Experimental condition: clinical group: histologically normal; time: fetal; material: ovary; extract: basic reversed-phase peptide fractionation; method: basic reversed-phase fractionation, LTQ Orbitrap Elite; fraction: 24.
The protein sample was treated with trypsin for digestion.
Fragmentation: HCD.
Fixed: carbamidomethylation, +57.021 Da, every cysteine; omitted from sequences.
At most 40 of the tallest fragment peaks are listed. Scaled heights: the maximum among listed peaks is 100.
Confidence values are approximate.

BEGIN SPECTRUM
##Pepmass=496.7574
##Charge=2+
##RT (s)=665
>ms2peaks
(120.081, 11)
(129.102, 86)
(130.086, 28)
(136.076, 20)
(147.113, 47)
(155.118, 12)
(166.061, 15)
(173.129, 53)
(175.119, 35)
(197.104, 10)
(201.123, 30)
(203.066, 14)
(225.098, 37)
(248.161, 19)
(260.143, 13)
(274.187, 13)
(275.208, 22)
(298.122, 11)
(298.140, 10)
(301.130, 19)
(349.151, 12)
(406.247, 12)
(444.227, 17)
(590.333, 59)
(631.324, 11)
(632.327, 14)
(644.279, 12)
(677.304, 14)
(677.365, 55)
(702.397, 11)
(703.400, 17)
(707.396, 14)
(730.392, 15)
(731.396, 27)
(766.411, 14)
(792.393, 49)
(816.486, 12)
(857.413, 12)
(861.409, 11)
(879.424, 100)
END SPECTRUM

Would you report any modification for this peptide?
No modification to report.

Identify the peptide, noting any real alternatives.
LSDSPSMKK (99%)

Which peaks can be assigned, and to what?
147.113 (y_1+); 275.208 (y_2+); 406.247 (y_3+); 590.333 (y_5+); 677.365 (y_6+); 792.393 (y_7+); 879.424 (y_8+); 201.123 (b_2+); 129.102 (y_1-H2O+); 130.086 (y_1-NH3+); 861.409 (y_8-H2O+); 298.140 (b_3-H2O+); 173.129 (a_2+); 203.066 (internal SD); 260.143 (internal MK); 444.227 (internal PSMK)

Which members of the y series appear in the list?
y1, y2, y3, y5, y6, y7 and y8.